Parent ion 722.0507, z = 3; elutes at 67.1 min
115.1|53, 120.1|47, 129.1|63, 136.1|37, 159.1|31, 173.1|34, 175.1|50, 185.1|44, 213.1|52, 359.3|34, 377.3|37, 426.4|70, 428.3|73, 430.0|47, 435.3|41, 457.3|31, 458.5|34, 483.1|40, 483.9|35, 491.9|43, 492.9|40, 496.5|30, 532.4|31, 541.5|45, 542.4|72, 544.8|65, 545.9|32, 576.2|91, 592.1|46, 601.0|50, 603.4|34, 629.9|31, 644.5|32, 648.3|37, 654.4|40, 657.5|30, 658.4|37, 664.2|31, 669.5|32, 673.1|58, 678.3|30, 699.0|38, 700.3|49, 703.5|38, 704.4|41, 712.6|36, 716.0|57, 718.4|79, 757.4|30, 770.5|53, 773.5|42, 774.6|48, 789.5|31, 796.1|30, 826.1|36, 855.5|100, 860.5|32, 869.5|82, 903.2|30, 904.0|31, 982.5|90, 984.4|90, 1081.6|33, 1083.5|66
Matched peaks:
| m/z | ion |
|---|---|
| 175.1 | y1 +R |
| 359.3 | y3 +AI |
| 603.4 | y5 +ED |
| 718.4 | y6 +D |
| 855.5 | y7 +H |
| 984.4 | y8 +E |
| 1083.5 | y9 +V |
| 542.4 | y9^2 |
| 592.1 | y10^2 +V |
| 648.3 | y11^2 +L |
| 770.5 | b7 |
| 869.5 | b8 +V |
| 435.3 | b8^2 |
| 982.5 | b9 +L |
| 491.9 | b9^2 |
| 1081.6 | b10 +V |
| 541.5 | b10^2 |
| 716.0 | precursor-H2O^3 |
Rank 1: LRDLGNTVLVVEHDEDAIR - 50%; LRDLGNTVIVVEHDEDAIR - 50%
The sequence fits with Ile and with Leu.

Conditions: Species in the dataset: Rhizobium sp. Leaf68 and Sphingomonas sp. Leaf257. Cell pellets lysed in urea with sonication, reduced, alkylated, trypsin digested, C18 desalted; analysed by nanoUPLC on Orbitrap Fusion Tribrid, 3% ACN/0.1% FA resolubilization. For digestion, trypsin was used. Acquired on Orbitrap Fusion with HCD. Fragment tolerance: 0.5 m/z.